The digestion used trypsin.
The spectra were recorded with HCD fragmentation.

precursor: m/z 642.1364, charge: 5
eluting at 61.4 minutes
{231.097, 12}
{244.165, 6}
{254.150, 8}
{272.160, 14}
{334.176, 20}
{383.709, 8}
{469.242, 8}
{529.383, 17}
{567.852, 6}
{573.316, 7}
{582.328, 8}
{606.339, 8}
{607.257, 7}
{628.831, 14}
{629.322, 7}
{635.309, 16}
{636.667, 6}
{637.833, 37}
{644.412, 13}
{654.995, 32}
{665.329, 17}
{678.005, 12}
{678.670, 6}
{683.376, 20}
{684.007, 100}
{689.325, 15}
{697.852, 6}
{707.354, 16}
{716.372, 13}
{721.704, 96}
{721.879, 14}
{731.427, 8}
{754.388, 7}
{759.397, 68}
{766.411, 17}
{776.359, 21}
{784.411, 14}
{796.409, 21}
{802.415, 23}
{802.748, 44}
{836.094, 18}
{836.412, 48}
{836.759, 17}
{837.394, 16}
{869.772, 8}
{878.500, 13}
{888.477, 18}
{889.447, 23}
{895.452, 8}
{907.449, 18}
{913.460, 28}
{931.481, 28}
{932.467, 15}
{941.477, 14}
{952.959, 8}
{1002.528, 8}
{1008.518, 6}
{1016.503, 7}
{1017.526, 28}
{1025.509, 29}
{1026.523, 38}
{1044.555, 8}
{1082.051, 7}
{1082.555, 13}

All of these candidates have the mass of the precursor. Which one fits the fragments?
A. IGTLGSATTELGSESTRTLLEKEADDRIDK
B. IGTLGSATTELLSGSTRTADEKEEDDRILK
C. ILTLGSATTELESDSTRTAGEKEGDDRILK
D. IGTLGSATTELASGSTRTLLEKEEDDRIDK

Which one? B, IGTLGSATTELLSGSTRTADEKEEDDRILK. b and y ion matches: 10 for A, 18 for B, 4 for C and 10 for D.

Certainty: 99%
Peak identities: 684.007 y18³⁺, 721.704 y19³⁺, 759.397 y20³⁺, 637.833 y10²⁺, 654.995 y17³⁺, 1025.509 y18²⁺, 1017.526 y8, 913.460 b10-H2O, 931.481 b10, 802.415 precursor⁴⁺, 683.376 b8-H2O, 888.477 y7, 836.094 y22³⁺, 529.383 y4, 941.477 y26³⁺, 272.160 b3, 784.411 b9-H2O, 628.831 y10-H2O²⁺, 1082.555 y19²⁺ isotope, 644.412 y5, 231.097 internal-TE, 869.772 y23³⁺, 1044.555 b11, 254.150 b3-H2O, 582.328 b7-H2O, 629.322 y10-NH3²⁺, 1082.051 y19²⁺, 573.316 y9²⁺, 1016.503 y18-H2O²⁺, 244.165 a3